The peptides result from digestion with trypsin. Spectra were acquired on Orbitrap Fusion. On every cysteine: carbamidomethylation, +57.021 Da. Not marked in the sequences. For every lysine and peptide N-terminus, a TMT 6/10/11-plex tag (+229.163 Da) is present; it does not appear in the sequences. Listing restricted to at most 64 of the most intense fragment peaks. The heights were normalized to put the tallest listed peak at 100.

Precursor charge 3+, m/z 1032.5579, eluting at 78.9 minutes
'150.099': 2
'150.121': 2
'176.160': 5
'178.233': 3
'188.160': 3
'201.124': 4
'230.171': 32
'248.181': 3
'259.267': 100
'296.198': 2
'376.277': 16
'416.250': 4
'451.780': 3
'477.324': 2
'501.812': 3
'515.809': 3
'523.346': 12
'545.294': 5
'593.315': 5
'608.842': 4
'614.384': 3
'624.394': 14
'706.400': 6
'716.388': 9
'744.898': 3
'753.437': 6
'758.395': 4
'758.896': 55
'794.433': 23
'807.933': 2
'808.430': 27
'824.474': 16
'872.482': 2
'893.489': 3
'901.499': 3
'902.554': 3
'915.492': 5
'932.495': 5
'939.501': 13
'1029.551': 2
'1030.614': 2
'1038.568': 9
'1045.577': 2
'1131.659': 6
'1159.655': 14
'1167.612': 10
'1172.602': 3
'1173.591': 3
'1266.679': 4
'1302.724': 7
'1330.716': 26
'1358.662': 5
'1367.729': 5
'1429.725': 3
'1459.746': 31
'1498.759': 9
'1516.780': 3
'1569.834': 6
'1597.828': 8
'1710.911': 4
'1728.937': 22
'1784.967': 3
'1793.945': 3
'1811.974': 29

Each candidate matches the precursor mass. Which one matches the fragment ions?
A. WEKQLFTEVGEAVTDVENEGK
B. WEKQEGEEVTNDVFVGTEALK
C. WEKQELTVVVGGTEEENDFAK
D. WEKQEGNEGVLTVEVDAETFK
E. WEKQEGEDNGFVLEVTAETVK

Option D: WEKQEGNEGVLTVEVDAETFK. Looking at matched b and y ions, we get 7 for A, 9 for B, 8 for C, 25 for D and 9 for E.

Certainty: 99%
Interpreted peaks: y1 = 376.277, y2 = 523.346, y3 = 624.394, y4 = 753.437, y5 = 824.474, y6 = 939.501, y7 = 1038.568, y8 = 1167.612, y9 = 1266.679, y10 = 1367.729, b1 = 416.250, b2 = 545.294, b3 = 902.554, b3^2 = 451.780, b4 = 1030.614, b4^2 = 515.809, b5 = 1159.655, b6^2 = 608.842, b7 = 1330.716, b9 = 1516.780, b9^2 = 758.896, b10^2 = 808.430, b11 = 1728.937, b12^2 = 915.492, b14^2 = 1029.551, b10-H2O = 1597.828, b11-H2O = 1710.911, b12-H2O = 1811.974, a5 = 1131.659, a7 = 1302.724, internal TV = 201.124, cleaved tag = 230.171
Probably co-isolated: AYELPELPYAYDALEPHIDKETM[Oxidation]TIHHTK/4 at m/z 1033.05, with y2 = 477.324, b3 = 593.315, y3 = 614.384, b4 = 706.400, b6 = 932.495, b7 = 1045.577